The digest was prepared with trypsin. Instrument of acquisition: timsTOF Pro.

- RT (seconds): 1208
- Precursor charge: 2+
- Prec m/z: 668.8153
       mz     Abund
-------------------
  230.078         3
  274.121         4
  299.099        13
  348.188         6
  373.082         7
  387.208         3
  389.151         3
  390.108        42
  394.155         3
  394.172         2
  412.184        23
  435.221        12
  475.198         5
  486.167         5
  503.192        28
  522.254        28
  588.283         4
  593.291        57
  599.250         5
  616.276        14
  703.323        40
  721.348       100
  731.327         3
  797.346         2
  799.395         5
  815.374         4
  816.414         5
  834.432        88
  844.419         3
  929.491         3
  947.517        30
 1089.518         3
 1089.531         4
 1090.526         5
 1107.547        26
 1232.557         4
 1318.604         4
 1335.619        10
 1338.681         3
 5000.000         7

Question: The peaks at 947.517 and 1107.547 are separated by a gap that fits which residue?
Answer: Observed 160.030, residue mass 160.031, matched to cysteine (C) with carbamidomethylation.

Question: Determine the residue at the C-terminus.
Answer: Lysine (K)

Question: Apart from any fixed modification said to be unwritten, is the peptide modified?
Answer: Yes, it bears carbamidomethylation on C3.

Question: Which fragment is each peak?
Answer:
m/z 230.078: b2
m/z 274.121: int(C[Carbamidomethyl]L)
m/z 348.188: y4
m/z 373.082: b3-NH3
m/z 387.208: int(C[Carbamidomethyl]LI)
m/z 389.151: int(DC[Carbamidomethyl]L)
m/z 390.108: b3
m/z 435.221: y5
m/z 475.198: a4
m/z 486.167: b4-NH3
m/z 503.192: b4
m/z 522.254: y6
m/z 588.283: a5
m/z 593.291: y7
m/z 599.250: b5-NH3
m/z 616.276: b5
m/z 721.348: y8
m/z 815.374: b7
m/z 834.432: y9
m/z 947.517: y10
m/z 1089.531: y11-H2O
m/z 1090.526: y11-NH3
m/z 1107.547: y11

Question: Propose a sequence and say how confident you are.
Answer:
* NDC[Carbamidomethyl]LIQASSGSGK, 99%